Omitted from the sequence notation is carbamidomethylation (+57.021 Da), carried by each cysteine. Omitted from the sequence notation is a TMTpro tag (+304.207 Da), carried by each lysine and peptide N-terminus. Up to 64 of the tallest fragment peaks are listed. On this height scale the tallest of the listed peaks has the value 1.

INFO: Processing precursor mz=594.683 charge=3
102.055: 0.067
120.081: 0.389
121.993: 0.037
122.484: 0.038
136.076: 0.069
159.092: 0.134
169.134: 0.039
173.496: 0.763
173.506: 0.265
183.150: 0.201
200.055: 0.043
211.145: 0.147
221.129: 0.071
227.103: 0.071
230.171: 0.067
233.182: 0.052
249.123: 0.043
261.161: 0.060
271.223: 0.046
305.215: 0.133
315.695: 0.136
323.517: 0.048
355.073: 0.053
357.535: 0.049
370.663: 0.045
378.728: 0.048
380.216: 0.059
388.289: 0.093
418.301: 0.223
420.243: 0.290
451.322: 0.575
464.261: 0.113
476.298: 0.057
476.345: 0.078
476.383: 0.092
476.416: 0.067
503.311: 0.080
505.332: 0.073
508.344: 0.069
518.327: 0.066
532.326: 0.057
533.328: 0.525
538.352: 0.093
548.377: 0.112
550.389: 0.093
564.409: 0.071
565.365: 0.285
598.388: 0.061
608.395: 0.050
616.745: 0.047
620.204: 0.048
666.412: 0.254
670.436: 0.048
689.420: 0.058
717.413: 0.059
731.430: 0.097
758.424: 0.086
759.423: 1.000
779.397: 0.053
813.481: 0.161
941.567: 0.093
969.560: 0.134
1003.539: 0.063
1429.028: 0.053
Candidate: DLPEPLFTNK
Confidence: firm, 99%
Formula: C70[13C]14H134N14[15N]4O23
Monoisotopic mass: 1781.0220 Da
Share of listed intensity explained: 55%
Cleavages seen: 7 of 9
From protein: StAR-related lipid transfer protein 13 (Stard13, Q923Q2)
Ion assignments:
451.322  y1
565.365  y2
666.412  y3
813.481  y4
420.243  b1
533.328  b2
759.423  b4
969.560  b6
503.311  y6-H2O^2
505.332  a2
731.430  a4
941.567  a6
183.150  int(LP-CO)
211.145  int(LP)
221.129  int(FT-CO)
227.103  int(PE)
249.123  int(FT)
261.161  int(LF)
102.055  Imm-E
120.081  Imm-F
305.215  whole tag

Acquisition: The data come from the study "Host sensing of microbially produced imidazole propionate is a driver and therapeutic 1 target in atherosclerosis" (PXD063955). Sample origin: Mus musculus. The proteins had been digested by trypsin. The instrument in this experiment was Orbitrap Fusion; ions were fragmented by HCD.